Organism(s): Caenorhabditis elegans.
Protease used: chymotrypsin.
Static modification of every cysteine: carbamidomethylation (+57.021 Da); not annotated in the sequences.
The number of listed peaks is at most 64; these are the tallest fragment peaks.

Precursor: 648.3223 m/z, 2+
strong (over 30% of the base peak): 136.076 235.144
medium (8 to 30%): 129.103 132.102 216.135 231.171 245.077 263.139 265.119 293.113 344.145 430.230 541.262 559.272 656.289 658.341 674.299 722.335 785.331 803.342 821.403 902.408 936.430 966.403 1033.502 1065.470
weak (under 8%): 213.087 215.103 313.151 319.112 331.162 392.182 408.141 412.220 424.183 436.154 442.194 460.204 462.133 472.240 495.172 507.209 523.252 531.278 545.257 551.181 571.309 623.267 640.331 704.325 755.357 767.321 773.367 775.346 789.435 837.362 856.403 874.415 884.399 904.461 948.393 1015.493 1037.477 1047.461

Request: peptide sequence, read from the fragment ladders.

Since the precursor at m/z 648.3223 has charge 2+, its neutral mass is 1294.630 Da.

In the y series, reading runs from the C-terminus and begins at water plus a proton (19.018):
y1 132.102: +113.084 = L/I
y2 231.171: +99.069 = V
y(n) 789.435: +558.264 = an unread stretch
y(n) 904.461: +115.026 = D
y(n) 1033.502: +129.041 = E
Last y -> MH+ (whole peptide): 262.14 = a gap that fits V + Y (order open)

The b-ion series, read from the N-terminus, with a start of 1.007 (one proton):
b2 263.139: +262.132 = a gap that fits V + Y (order open)
b3 392.182: +129.043 = E
b4 507.209: +115.027 = D
b6 722.335: +215.126 = a gap that fits K + S (order open)
b7 821.403: +99.068 = V
b8 936.430: +115.027 = D
b9 1065.470: +129.040 = E
From the end of the b ladder to the whole peptide (MH+, less water): 212.16 = a gap that fits L/I + V (order open)

That gives <262.132>ED<215.126>VDEVL; these steps do not settle the rest. Any L could be I.

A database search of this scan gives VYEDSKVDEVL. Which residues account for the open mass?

262.132: VY, 262.132 by calculation
215.126: SK, 215.127 by calculation
Total: 1294.629 Da calculated, 1294.630 Da from the precursor.

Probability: 99%
Labelled peaks: y1 +L = 132.102 | y2 +V = 231.171 | y7 = 789.435 | y8 +D = 904.461 | y9 +E = 1033.502 | b2 +VY = 263.139 | b3 +E = 392.182 | b4 +D = 507.209 | b6 +SK = 722.335 | b7 +V = 821.403 | b8 +D = 936.430 | b9 +E = 1065.470 | y9-H2O = 1015.493 | b6-H2O = 704.325 | b8-NH3 2+ = 460.204 | b9-H2O = 1047.461 | a2 = 235.144 | a9 = 1037.477 | internal VD = 215.103 | internal SK = 216.135 | internal ED = 245.077 | internal YE-CO = 265.119 | internal YE = 293.113 | internal DSK-H2O = 313.151 | internal DSK = 331.162 | internal VDE = 344.145 | internal YED = 408.141 | internal DSKV = 430.230 | internal KVDE = 472.240 | internal YEDS = 495.172 | Imm-Y = 136.076